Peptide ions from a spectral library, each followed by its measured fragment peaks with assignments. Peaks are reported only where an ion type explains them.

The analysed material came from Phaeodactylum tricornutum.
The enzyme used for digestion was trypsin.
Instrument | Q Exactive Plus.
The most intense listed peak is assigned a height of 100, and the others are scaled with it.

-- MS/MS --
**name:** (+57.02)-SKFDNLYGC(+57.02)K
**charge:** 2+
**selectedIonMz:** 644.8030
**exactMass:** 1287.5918
No.	m/z	norm. int.	assignment
1	101.107	2	imm K
2	117.066	17	a_1
3	120.081	7	imm F
4	129.102	100	y_1-H2O
5	130.086	10	y_1-NH3
6	133.043	5	imm C(cam)
7	136.075	12	imm Y
8	147.112	18	y_1
9	255.144	5	b_2-H2O
10	273.155	16	b_2
11	289.132	3	y_2-H2O
12	307.142	12	y_2
13	343.160	12	internal-DNL
14	364.164	26	y_3
15	377.145	6	internal-FDN
16	381.124	3	internal-YGC(+57.02)
17	391.195	2	internal-KFD
18	402.211	3	b_3-H2O
19	420.225	5	b_3
20	490.231	4	internal-FDNL
21	527.226	20	y_4
22	564.259	2	y_9-NH3++
23	572.775	6	y_9++
24	640.311	6	y_5
25	754.351	11	y_6
26	869.377	16	y_7
27	1016.451	40	y_8
28	1144.533	2	y_9
Chance of being right: 0.90